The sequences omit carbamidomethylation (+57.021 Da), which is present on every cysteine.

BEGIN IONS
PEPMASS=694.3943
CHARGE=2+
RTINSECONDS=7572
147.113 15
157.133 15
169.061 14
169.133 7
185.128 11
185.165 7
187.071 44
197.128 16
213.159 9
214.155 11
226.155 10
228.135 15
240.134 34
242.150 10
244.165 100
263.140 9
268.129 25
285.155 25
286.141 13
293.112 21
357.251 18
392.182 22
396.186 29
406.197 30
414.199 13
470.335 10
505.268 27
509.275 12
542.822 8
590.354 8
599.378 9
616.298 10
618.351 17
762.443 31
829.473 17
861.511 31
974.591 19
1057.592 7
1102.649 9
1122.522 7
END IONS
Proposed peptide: EGVQIVYELLPK - 0.99
Molecular formula: C65H106N14O19
Bonds covered: 10 of 11
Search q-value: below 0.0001
Protein match: L-carnitine dehydratase/bile acid-inducible protein F (Rmet_2948, Q1LJ55)
Residues: 88-99
Organism: Cupriavidus metallidurans
Observed mass: 1386.774 Da
Stretches of unproven order: E1-G2
Assignments: 147.113 y(1), 169.061 b(2)-H2O, 185.165 internal IV-CO, 187.071 b(2), 213.159 internal IV, 214.155 internal QI-CO, 226.155 y(2)-H2O, 228.135 internal VQ, 242.150 internal QI, 244.165 y(2), 263.140 internal VY, 268.129 b(3)-H2O, 285.155 internal GVQ, 286.141 b(3), 293.112 internal YE, 357.251 y(3), 392.182 internal VYE, 396.186 b(4)-H2O, 406.197 internal YEL, 414.199 b(4), 470.335 y(4), 505.268 internal IVYE, 509.275 b(5)-H2O, 542.822 y(9)-H2O++, 599.378 y(5), 762.443 y(6), 861.511 y(7), 974.591 y(8), 1102.649 y(9)

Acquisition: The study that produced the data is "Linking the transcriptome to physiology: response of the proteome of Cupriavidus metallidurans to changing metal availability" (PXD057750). Sample source (organism): Cupriavidus metallidurans CH34. Sample conditions: medium: Tris-buffered mineral salt medium with sodium gluconate. Digest: trypsin. These are HCD spectra acquired on Orbitrap Exploris 480.